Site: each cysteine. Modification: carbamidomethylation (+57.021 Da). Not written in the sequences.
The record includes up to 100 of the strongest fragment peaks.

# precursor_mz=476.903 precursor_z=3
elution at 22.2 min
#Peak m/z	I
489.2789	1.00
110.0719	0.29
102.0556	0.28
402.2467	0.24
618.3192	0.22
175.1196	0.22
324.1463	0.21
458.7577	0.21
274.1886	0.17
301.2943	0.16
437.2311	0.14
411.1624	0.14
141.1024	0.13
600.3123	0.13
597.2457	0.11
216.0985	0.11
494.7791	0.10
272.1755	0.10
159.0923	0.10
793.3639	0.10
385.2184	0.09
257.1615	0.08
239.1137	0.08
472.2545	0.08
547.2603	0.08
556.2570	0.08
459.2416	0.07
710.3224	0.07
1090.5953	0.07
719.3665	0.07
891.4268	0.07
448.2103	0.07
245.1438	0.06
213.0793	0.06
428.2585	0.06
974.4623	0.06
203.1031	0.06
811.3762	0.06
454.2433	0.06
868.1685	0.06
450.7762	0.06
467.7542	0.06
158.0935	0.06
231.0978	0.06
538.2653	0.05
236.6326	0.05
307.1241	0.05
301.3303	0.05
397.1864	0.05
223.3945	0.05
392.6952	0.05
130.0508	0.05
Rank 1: LWHTGDTESQVR [high, 99%]
Chemical formula: C61H93N19O21; Calculated monoisotopic mass: 1427.6793 Da; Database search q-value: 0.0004; Species: Homo sapiens; Precursor neutral mass: 1427.687 Da; Residues the ladder does not order: L1-H3, G5-D6
Ion assignments: 102.0556: imm(E) | 110.0719: imm(H) | 158.0935: y1-NH3 | 159.0923: imm(W) | 175.1196: y1 | 203.1031: internal TE-CO | 216.0985: internal SQ | 231.0978: internal TE | 236.6326: y4-NH3^2 | 239.1137: internal HT | 245.1438: y4^2 | 257.1615: y2-NH3 | 272.1755: a2 | 274.1886: y2 | 324.1463: internal WH | 385.2184: y3-NH3 | 397.1864: b7-H2O^2 | 402.2467: y3 | 411.1624: internal HTGD | 437.2311: b3 | 472.2545: y4-NH3 | 489.2789: y4 | 556.2570: y10-H2O^2 | 600.3123: y5-H2O | 618.3192: y5 | 710.3224: b6 | 719.3665: y6 | 793.3639: b7-H2O | 811.3762: b7 | 891.4268: y8 | 974.4623: y9-H2O

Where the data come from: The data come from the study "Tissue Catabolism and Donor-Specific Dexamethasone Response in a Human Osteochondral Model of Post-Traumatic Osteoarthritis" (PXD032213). The sample was prepared from Homo sapiens. The sample: material: articular cartilage; clinical group: normal (Collins grade 0-1); treatment: no treatment; time: 21 days culture; medium: low-glucose phenol red-free DMEM. Proteins were subjected to digestion with trypsin. Peptides were fragmented with HCD and the spectra were recorded on Q Exactive HF-X.